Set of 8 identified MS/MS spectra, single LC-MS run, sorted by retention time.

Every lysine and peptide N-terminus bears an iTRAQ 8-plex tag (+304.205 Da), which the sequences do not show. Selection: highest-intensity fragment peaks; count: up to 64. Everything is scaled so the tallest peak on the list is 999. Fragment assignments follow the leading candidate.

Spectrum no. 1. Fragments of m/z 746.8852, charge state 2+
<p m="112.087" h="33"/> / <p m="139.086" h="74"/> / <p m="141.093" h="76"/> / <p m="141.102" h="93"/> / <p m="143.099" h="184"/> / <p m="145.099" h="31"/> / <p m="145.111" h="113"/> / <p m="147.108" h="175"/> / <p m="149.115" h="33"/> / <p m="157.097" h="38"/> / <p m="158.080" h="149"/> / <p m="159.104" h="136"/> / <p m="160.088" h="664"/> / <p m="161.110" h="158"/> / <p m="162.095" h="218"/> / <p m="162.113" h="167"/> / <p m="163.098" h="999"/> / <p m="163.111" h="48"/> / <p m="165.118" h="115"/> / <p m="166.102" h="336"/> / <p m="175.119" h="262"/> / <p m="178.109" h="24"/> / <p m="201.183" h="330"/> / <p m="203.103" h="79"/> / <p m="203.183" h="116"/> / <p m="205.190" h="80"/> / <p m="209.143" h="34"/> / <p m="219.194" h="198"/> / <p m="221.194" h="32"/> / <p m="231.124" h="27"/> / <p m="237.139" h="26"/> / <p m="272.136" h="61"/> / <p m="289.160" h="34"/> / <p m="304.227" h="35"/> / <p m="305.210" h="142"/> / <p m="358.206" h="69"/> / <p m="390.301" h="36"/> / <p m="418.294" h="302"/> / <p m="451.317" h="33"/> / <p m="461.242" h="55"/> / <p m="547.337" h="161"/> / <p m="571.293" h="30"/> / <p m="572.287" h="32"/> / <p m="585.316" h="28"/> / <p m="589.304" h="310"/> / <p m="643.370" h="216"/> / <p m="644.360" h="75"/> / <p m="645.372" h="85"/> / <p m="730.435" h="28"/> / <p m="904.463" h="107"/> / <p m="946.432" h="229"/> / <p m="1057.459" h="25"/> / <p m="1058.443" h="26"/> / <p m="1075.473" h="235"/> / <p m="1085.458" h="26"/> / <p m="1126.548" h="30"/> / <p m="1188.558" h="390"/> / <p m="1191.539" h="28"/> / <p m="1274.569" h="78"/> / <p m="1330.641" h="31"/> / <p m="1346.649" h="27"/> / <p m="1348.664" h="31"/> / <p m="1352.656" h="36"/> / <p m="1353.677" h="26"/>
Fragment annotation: 589.304 y5, 418.294 b1, 175.119 y1, 1075.473 y10, 946.432 y9, 643.370 b4-H2O, 547.337 b2, 305.210 intact tag, 904.463 b6, 272.136 y2-NH3, 461.242 y4, 390.301 a1, 289.160 y2, 112.087 R-NH3 immonium, 571.293 y5-H2O, 1058.443 y10-NH3, 1057.459 y10-H2O
First choice: LEGGQDQTANR
Confidence: almost certain, 99%
Not ruled out: none

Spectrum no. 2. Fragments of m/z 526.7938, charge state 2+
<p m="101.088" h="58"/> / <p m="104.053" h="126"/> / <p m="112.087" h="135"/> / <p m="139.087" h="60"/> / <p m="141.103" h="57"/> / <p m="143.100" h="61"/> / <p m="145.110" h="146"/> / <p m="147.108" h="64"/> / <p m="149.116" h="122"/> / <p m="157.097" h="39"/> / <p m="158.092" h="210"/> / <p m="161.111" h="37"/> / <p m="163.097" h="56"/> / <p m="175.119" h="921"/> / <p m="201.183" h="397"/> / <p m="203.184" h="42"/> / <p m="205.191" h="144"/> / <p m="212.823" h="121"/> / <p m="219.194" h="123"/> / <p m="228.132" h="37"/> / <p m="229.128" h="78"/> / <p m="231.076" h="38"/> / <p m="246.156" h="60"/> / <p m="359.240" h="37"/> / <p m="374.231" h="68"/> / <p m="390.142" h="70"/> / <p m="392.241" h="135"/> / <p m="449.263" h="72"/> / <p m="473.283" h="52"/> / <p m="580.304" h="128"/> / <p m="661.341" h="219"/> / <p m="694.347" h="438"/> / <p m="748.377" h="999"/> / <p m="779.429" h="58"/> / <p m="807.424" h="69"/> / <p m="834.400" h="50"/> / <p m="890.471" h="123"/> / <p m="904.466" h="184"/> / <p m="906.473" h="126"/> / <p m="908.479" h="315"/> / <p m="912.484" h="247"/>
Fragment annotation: 175.119 y1, 694.347 b4, 661.341 y6, 158.092 y1-NH3, 112.087 R-NH3 immonium, 392.241 b1, 580.304 b3, 104.053 M immonium, 229.128 y2-NH3, 449.263 b2, 807.424 b5, 246.156 y2, 473.283 y4, 359.240 y3
First choice: SGMNIAR
Confidence: almost certain, 99%
Not ruled out: none

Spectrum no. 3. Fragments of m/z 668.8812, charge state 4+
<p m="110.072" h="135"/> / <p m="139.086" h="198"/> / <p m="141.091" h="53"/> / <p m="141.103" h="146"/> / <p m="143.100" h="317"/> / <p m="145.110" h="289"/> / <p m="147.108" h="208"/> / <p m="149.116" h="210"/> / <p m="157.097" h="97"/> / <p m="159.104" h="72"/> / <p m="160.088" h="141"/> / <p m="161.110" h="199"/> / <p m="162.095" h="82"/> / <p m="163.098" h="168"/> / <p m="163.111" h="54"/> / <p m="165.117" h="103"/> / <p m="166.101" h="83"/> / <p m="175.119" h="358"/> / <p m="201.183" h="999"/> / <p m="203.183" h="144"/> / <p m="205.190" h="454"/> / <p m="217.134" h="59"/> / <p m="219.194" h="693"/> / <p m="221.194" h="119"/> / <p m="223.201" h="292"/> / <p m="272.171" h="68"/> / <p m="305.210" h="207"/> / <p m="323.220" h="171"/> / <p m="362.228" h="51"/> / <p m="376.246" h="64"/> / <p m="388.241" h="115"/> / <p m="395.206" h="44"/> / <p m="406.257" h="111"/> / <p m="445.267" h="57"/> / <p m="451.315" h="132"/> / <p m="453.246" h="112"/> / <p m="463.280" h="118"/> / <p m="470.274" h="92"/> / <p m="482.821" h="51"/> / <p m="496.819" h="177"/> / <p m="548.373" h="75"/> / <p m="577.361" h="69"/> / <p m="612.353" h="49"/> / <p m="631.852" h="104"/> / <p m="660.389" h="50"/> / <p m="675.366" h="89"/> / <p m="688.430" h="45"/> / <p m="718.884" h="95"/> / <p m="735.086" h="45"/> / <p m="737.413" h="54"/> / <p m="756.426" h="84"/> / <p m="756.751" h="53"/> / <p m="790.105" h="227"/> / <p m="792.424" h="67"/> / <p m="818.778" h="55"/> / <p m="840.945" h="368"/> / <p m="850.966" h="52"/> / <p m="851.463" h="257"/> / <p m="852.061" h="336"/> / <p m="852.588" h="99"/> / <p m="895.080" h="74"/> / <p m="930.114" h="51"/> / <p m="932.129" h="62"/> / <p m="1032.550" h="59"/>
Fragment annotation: 840.945 y17(2+), 175.119 y1, 851.463 y9, 305.210 intact tag, 496.819 b4(2+), 463.280 b2, 453.246 y4-NH3, 406.257 b1, 631.852 y13(2+), 718.884 y15(2+), 470.274 y4, 675.366 y14(2+), 756.426 y20(3+), 792.424 y16(2+), 445.267 b2-H2O, 737.413 y19(3+), 612.353 y6, 735.086 b17(3+)
First choice: TGPKPFSSPSARPAAAAPPTR
Confidence: almost certain, 99%
Not ruled out: none

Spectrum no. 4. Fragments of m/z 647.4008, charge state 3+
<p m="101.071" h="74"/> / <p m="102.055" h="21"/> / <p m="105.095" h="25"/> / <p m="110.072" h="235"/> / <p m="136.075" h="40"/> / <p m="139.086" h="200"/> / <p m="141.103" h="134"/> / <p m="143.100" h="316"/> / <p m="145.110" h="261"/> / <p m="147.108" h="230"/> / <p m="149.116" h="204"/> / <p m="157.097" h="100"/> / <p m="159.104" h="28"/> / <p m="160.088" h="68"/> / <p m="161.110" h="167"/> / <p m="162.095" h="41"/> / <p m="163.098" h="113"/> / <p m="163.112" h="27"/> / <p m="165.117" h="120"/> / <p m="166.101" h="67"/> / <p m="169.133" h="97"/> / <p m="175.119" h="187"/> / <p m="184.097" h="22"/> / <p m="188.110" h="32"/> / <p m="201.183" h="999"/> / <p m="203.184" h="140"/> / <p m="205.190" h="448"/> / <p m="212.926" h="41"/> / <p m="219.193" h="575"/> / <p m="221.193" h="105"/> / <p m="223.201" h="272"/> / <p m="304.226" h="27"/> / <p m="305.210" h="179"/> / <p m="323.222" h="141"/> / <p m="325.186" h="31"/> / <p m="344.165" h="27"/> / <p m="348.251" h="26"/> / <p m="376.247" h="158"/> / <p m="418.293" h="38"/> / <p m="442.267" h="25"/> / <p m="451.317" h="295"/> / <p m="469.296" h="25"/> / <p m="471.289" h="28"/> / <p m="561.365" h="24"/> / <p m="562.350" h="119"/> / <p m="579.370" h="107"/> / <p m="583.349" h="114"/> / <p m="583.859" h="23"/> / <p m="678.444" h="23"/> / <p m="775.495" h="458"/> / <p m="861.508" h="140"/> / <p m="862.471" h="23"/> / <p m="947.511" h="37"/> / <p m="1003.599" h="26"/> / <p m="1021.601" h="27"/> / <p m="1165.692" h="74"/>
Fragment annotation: 775.495 y4, 451.317 y1, 305.210 intact tag, 376.247 b1, 562.350 y2-NH3, 583.349 b5(2+), 579.370 y2, 101.071 Q immonium, 1165.692 b5, 1003.599 y6, 348.251 a1, 469.296 b3(2+), 561.365 y2-H2O, 678.444 y3, 102.055 E immonium
First choice: AKELDPVQK
Confidence: almost certain, 99%
Not ruled out: none

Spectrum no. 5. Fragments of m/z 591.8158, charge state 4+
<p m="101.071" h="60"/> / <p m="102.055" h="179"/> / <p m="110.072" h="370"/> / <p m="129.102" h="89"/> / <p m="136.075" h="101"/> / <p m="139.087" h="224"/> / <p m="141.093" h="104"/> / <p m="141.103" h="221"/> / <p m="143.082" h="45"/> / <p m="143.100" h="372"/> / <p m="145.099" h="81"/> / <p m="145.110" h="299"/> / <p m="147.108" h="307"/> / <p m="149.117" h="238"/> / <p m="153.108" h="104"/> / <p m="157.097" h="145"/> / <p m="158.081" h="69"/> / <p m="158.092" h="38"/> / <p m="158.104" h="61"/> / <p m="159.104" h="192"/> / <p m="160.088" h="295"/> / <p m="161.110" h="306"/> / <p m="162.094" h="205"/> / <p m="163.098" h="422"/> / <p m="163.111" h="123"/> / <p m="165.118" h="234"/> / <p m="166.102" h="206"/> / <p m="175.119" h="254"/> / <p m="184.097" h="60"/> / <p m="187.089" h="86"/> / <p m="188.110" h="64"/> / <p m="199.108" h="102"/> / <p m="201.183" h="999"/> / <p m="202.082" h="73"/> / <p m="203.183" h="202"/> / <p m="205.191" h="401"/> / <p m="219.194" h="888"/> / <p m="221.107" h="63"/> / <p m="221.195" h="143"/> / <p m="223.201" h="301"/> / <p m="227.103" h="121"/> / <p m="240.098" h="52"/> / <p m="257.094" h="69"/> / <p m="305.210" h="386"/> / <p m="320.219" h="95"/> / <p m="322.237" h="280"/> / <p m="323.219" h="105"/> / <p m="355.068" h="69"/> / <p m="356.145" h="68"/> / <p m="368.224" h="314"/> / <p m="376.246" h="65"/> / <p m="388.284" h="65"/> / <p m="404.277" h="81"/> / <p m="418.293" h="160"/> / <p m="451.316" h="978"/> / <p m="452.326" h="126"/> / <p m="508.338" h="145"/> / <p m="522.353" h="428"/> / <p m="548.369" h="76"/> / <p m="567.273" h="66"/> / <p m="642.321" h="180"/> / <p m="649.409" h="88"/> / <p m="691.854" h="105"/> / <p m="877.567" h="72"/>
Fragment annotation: 451.316 y1, 522.353 y2, 305.210 intact tag, 642.321 b8(2+), 102.055 E immonium, 691.854 b9(2+), 567.273 b2
First choice: M[+15.9949]DENRFVAVTSSNAAK
Confidence: highly likely, 90%
Not ruled out: none

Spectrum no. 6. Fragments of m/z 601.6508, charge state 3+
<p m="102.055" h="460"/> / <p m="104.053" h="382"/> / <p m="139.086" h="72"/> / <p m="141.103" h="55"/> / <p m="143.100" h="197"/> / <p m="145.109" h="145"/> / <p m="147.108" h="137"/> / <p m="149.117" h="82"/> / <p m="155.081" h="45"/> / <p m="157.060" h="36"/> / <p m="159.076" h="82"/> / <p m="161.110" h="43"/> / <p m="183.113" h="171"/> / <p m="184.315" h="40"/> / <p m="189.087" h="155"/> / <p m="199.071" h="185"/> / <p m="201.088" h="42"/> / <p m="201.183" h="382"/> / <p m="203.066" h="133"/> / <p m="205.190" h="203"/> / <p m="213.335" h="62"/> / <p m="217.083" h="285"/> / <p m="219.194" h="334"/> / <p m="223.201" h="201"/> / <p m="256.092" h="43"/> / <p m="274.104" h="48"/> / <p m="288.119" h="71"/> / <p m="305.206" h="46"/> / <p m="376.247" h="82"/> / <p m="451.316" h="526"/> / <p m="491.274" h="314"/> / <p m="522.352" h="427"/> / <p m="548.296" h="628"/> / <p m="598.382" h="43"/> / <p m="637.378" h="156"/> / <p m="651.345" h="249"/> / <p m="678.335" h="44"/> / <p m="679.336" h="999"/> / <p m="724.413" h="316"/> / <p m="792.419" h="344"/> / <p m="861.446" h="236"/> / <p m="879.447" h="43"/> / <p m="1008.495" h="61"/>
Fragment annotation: 679.336 b4, 548.296 b3, 451.316 y1, 102.055 E immonium, 522.352 y2, 104.053 M immonium, 792.419 b5, 724.413 y4, 491.274 b2, 217.083 internal SE, 651.345 a4, 861.446 b6-H2O, 199.071 internal SE-H2O, 637.378 y3, 189.087 internal SE-CO, 203.066 internal SD, 159.076 internal AS, 376.247 b1, 288.119 internal SEA, 1008.495 b7, 274.104 internal ASD, 256.092 internal ASD-H2O, 879.447 b6, 201.088 internal EA
First choice: ADGMISEASDAK
Confidence: almost certain, 99%
Not ruled out: none

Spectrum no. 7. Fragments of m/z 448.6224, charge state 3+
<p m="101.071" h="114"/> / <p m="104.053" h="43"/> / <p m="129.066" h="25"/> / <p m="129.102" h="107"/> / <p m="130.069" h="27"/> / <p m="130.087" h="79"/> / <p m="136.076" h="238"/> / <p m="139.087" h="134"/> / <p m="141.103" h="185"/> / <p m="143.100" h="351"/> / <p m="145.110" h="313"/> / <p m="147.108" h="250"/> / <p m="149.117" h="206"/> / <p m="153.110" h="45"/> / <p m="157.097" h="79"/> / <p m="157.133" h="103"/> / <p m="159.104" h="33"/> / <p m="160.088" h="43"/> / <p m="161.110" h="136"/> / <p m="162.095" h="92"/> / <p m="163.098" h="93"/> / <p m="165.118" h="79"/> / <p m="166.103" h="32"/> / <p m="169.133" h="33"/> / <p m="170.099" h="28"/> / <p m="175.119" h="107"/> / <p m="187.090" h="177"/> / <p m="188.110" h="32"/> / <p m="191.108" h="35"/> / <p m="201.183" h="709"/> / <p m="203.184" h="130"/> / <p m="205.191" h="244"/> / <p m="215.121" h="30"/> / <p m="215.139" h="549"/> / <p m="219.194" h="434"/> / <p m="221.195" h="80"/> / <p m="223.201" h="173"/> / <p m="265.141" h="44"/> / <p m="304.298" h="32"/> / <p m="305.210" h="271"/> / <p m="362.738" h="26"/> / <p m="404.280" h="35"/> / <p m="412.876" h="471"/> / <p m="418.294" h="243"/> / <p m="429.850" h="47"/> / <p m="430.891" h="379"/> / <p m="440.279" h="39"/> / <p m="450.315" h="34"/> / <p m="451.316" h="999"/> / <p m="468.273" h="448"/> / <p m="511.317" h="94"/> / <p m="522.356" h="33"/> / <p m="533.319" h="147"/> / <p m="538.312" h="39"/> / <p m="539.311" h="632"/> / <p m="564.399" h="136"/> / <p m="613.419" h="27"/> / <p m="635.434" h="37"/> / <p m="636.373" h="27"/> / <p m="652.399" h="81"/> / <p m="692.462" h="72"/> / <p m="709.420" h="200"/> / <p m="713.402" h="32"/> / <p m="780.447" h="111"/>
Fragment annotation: 451.316 y1, 539.311 b2, 468.273 b1, 305.210 intact tag, 136.076 Y immonium, 709.420 b4, 564.399 y2, 780.447 b5, 511.317 a2, 652.399 b3, 692.462 y4, 440.279 a1, 635.434 y3
First choice: YAIGAIK
Confidence: almost certain, 99%
Not ruled out: none

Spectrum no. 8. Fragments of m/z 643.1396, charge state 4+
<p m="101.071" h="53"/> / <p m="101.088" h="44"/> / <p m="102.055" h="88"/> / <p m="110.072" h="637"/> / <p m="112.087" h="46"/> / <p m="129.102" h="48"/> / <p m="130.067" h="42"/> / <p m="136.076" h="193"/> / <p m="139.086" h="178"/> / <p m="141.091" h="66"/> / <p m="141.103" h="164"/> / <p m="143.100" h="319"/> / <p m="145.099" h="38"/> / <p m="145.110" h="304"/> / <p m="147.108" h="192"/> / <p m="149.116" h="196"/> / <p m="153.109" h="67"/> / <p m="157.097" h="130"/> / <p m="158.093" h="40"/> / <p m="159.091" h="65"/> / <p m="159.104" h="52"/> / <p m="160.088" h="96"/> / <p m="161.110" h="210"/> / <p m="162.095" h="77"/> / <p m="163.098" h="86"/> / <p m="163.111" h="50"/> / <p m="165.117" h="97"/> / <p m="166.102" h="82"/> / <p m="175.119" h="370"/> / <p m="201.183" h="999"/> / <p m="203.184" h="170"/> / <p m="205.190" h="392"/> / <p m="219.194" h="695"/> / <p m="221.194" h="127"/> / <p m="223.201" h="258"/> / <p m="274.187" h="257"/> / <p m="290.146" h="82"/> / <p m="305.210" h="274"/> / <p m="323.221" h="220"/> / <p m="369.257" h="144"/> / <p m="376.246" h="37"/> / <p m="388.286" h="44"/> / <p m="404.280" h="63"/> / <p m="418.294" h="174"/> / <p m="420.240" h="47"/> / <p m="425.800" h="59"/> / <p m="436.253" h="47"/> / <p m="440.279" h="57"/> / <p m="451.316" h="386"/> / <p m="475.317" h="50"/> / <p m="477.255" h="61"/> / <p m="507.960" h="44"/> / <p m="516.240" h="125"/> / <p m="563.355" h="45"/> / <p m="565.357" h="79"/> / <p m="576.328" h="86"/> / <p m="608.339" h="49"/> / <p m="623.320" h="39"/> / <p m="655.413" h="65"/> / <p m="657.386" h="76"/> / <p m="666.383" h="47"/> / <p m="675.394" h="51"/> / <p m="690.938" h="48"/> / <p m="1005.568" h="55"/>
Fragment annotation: 175.119 y1, 305.210 intact tag, 369.257 b1(2+), 516.240 y4, 102.055 E immonium, 290.146 y2, 657.386 y10-H2O(2+), 655.413 b7(2+), 425.800 b2(2+), 1005.568 y6, 690.938 b8(2+), 666.383 y10(2+), 112.087 R-NH3 immonium, 563.355 b5(2+), 158.093 y1-NH3
First choice: KLSSTIAAALGKPEDR
Confidence: highly likely, 90%
Not ruled out: none

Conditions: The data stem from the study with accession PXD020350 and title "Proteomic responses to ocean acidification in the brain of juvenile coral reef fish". The sample material stems from Acanthochromis polyacanthus. The study examines how elevated CO2 (short-term, long-term developmental and inter-generational exposure) affects the brain proteome of 5-week-old juvenile spiny damselfish whose parents were either behaviourally sensitive or tolerant to elevated CO2. Pools of three brains per treatment and parental phenotype were labelled with iTRAQ 8-plex, giving two experiments (two family lines) each mixing four CO2 treatments for two parental phenotypes. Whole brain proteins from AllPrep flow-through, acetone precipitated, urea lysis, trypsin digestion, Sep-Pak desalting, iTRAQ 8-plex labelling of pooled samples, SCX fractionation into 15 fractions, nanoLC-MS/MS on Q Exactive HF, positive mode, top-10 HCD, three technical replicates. Recorded for this sample: material: whole brain; time: juvenile, 5 weeks old; extract: protein, tryptic peptides, SCX fractionated; mixed channels: control and elevated CO2 (short-term, long-term, inter-generational) for sensitive and tolerant parental phenotypes. Protease for the digest: trypsin. The peptides were measured on Q Exactive HF.